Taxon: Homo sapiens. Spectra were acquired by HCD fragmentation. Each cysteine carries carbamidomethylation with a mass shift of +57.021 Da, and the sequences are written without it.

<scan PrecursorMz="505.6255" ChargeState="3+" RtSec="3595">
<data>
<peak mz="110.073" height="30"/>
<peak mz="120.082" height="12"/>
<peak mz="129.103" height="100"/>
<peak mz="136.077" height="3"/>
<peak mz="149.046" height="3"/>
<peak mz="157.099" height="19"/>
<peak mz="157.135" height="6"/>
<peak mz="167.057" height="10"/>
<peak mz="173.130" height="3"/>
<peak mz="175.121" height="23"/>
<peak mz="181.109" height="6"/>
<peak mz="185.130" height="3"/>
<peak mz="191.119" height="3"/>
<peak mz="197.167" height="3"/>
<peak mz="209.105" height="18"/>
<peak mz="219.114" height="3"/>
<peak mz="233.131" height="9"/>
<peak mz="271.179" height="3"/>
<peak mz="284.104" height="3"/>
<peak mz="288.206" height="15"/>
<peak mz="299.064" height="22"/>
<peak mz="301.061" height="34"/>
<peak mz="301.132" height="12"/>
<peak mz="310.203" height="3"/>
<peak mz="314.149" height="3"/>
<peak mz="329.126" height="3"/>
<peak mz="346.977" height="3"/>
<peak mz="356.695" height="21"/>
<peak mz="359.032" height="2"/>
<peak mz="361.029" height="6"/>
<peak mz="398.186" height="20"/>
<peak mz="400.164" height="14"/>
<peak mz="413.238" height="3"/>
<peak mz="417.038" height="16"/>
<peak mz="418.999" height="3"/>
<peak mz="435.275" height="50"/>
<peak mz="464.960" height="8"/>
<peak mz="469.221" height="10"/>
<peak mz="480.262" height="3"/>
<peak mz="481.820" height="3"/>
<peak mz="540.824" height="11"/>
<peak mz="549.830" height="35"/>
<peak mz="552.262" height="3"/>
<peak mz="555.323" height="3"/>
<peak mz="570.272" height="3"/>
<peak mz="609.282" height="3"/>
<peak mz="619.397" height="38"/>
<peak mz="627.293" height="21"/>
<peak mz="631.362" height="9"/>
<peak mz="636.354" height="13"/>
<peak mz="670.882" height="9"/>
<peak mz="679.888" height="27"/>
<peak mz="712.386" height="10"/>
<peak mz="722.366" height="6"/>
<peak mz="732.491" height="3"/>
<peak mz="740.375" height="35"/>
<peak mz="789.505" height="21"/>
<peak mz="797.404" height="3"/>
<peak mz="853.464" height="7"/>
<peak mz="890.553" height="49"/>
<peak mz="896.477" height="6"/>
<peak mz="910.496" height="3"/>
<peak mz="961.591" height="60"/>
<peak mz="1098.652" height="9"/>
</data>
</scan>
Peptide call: GVPYHATGLLAFIR - 0.99
Mods: none
Molecular formula: C72H111N19O17
Mass error: +9.3 ppm
Bond coverage: 10 of 13
Source protein: Receptor-type tyrosine-protein phosphatase U (PTPRU, Q92729)
Position in protein: 1055-1068
Protein's organism: Homo sapiens
Precursor neutral mass: 1513.855 Da
Assigned peaks: 110.073 (immonium H); 120.082 (immonium F); 129.103 (a2+); 136.077 (immonium Y); 157.099 (b2+); 157.135 (internal LA-CO); 175.121 (y1+); 181.109 (internal HA-CO); 185.130 (internal LA); 191.119 (internal AF-CO); 209.105 (internal HA); 219.114 (internal AF); 271.179 (y2-NH3+); 288.206 (y2+); 301.132 (internal YH); 310.203 (y5++); 398.186 (internal PYH); 435.275 (y3+); 469.221 (internal PYHA); 540.824 (y10-H2O++); 549.830 (y10++); 570.272 (internal PYHAT); 619.397 (y5+); 627.293 (internal PYHATG); 631.362 (y11++); 670.882 (b13++); 679.888 (y12++); 789.505 (y7+); 890.553 (y8+); 896.477 (b9+); 961.591 (y9+); 1098.652 (y10+)